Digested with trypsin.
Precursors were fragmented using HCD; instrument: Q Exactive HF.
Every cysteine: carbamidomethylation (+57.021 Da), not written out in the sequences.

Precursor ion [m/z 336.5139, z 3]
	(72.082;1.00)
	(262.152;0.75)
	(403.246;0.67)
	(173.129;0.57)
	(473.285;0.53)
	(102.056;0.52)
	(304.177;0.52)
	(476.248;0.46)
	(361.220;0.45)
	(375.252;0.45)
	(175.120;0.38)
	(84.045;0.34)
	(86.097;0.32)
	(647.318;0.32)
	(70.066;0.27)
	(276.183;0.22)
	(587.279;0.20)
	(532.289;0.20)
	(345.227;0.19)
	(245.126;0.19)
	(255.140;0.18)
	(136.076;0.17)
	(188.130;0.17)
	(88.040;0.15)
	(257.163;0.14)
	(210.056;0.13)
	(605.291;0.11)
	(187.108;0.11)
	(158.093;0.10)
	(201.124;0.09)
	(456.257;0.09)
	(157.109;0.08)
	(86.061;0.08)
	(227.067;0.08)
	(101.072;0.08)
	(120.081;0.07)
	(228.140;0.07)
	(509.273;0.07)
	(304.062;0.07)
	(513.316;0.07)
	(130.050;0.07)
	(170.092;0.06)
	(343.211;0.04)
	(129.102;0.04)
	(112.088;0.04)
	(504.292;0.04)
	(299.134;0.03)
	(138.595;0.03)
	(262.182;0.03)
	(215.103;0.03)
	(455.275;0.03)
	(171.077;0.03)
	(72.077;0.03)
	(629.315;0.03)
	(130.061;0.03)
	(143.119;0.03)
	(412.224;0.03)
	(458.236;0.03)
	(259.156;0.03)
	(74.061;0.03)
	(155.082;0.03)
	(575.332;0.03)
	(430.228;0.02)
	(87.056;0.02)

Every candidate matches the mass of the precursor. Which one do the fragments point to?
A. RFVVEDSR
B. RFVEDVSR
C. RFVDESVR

Answer: B, RFVEDVSR.

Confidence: 0.99
What each peak is:
72.082: Imm-V
84.045: Imm-E-H2O
88.040: Imm-D
102.056: Imm-E
112.088: Imm-R-NH3
120.081: Imm-F
157.109: y_1-H2O+
158.093: y_1-NH3+
175.120: y_1+
187.108: internal-VS
215.103: internal-DV
245.126: y_2-NH3+
262.152: y_2+
276.183: a_2+
304.177: b_2+
343.211: y_3-H2O+
361.220: y_3+
375.252: a_3+
403.246: b_3+
458.236: y_4-H2O+
476.248: y_4+
504.292: a_4+
532.289: b_4+
587.279: y_5-H2O+
605.291: y_5+
647.318: b_5+